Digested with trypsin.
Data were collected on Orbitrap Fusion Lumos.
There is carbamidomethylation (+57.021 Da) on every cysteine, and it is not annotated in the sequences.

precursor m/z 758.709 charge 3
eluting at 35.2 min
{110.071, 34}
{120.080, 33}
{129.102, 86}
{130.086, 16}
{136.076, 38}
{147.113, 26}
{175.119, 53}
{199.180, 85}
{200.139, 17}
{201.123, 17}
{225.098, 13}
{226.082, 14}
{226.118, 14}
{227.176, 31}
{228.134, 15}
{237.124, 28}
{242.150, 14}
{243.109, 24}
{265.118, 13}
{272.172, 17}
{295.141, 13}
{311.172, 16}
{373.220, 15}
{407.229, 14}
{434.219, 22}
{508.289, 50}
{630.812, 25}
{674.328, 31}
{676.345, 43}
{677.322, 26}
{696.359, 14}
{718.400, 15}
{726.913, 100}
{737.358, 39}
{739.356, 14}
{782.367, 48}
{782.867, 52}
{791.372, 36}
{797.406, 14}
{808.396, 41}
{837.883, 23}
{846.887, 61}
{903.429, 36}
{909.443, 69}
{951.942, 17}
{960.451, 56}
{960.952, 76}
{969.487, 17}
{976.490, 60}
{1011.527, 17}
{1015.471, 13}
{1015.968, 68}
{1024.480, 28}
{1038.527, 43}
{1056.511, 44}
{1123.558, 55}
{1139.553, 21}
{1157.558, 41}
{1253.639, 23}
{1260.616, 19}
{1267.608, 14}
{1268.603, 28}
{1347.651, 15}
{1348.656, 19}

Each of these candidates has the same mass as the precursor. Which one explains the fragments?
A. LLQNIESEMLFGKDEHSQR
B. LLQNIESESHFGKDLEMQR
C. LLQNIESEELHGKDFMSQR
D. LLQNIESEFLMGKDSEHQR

B
b and y ions matched to peaks: 9 for A, 16 for B, 10 for C and 9 for D.

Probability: 0.99
What each peak is:
  110.071 imm H
  120.080 imm F
  175.119 y1
  199.180 a2
  200.139 int. NI-CO
  225.098 int. SH
  227.176 b2
  228.134 int. NI
  242.150 int. LQ
  243.109 int. QN
  434.219 y3
  630.812 y10++
  674.328 y11++
  676.345 y5
  782.367 y13++
  782.867 y13++ isotope
  791.372 y6
  837.883 y14-H2O++
  846.887 y14++
  903.429 y15++
  951.942 y16-NH3++
  960.451 y16++
  960.952 y16++ isotope
  976.490 y8
  1015.471 y17-H2O++
  1015.968 y17-NH3++
  1024.480 y17++
  1123.558 y9
  1260.616 y10
  1347.651 y11
  1348.656 y11 isotope